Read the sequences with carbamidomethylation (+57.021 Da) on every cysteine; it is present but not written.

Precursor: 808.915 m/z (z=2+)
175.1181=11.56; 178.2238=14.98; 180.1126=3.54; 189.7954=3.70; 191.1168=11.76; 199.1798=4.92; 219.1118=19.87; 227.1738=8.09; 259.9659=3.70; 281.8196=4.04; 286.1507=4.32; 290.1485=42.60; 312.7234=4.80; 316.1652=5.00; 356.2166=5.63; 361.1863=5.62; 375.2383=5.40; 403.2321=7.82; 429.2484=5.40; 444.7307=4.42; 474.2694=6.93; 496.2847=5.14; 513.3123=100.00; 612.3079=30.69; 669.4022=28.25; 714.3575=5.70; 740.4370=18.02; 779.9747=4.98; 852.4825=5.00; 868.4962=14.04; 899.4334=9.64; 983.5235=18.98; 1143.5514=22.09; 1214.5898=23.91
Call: AFALACDQAGVPLQR
Estimated probability: 0.99
Lower-ranked matches: n/a
Modified residues: only the fixed ones
Chemical formula: C70H113N21O21S
Calculated monoisotopic mass: 1615.8141 Da
Explained intensity: 72%
Backbone bonds with an ion: 10 of 14
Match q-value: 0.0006
Observed mass: 1615.815 Da
Peptide ends: one end was not made by the enzyme
Order not shown by the fragments: A1-F2, G10-V11, P12-Q14
What each peak is: {"175.1181": "y1 +R", "513.3123": "y4 +PLQ", "669.4022": "y6 +GV", "740.4370": "y7 +A", "868.4962": "y8 +Q", "983.5235": "y9 +D", "1143.5514": "y10 +C", "1214.5898": "y11 +A", "219.1118": "b2 +AF", "290.1485": "b3 +A", "403.2321": "b4 +L", "474.2694": "b5 +A", "286.1507": "y2-NH3", "496.2847": "y4-NH3", "191.1168": "a2", "375.2383": "a4"}

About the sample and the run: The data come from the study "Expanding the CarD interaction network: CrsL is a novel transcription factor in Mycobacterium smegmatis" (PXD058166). Sample species: Mycolicibacterium smegmatis. Conditions of this sample: material: cells; genotype: ApeB-FLAG; treatment: anhydrotetracycline induction; dose: 10 ng/mL anhydrotetracycline; time: exponential phase (6 h); medium: Middlebrook 7H9 with 0.2% glycerol and 0.05% Tween 80; extract: anti-FLAG immunoprecipitation eluate. The digest was prepared with trypsin. Instrument used: Orbitrap Fusion Lumos. Fragmentation used: HCD.